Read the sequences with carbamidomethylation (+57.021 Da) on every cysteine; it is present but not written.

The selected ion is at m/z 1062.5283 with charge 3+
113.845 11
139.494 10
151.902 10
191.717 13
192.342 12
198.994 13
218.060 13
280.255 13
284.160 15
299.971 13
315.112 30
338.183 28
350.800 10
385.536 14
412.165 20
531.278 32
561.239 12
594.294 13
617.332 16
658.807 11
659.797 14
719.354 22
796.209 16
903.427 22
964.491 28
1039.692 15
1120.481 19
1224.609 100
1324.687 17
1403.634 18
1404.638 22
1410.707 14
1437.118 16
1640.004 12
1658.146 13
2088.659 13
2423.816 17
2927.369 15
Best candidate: CGPPPPIDNGDITSLLQSVYPPGMIVEYR
Match probability: 90%
Modifications: only the fixed ones | Elemental formula: C142H221N35O44S2 | Monoisotopic mass: 3184.5573 Da | Mass error: +1.8 ppm | Explained intensity: 52% | Cleavages seen: 10 of 28 | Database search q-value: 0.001 | Observed mass: 3184.563 Da
Explained peaks:
b2	218.060
b3	315.112
y2	338.183
b4	412.165
y9++	531.278
int. PPPPID	617.332
b7	719.354
y8	964.491
b11	1120.481
y10	1224.609
b14-H2O	1403.634
b14-H2O isotope	1404.638
y12	1410.707

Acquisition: The enzyme used for digestion was trypsin. These spectra were measured on Q Exactive.